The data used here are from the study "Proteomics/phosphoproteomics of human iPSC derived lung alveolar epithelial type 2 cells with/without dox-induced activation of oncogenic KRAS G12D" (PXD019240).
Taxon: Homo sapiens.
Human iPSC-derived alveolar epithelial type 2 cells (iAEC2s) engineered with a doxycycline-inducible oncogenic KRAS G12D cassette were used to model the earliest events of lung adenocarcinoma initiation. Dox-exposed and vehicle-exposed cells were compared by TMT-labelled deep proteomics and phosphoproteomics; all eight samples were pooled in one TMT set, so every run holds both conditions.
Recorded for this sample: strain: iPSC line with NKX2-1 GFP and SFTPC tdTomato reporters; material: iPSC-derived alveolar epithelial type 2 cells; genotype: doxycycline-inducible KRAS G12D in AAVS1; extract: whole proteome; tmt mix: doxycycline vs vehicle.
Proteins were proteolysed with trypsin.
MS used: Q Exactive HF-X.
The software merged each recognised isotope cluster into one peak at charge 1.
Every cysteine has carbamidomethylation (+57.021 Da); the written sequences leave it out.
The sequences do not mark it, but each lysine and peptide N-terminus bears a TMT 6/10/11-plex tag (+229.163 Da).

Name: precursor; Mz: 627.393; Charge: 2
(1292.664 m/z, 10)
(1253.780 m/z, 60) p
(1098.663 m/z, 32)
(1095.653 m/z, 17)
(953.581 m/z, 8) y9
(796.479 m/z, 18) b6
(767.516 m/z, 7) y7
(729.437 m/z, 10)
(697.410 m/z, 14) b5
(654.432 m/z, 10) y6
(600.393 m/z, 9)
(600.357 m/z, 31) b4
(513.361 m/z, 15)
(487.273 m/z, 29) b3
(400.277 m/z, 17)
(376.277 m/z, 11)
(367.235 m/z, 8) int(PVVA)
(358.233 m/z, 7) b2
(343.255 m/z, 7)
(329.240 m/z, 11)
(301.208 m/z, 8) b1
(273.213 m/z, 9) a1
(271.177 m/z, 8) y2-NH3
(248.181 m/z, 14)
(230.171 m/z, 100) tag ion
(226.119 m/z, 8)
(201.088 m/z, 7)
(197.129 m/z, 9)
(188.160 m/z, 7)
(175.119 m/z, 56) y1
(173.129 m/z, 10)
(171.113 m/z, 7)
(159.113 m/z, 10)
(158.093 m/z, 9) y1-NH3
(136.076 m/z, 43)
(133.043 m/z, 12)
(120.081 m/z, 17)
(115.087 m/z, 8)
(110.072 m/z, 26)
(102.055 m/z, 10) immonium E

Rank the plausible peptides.
1. AGEIPVVAIR, probability 99%

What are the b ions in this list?
b1, b2, b3, b4, b5 and b6.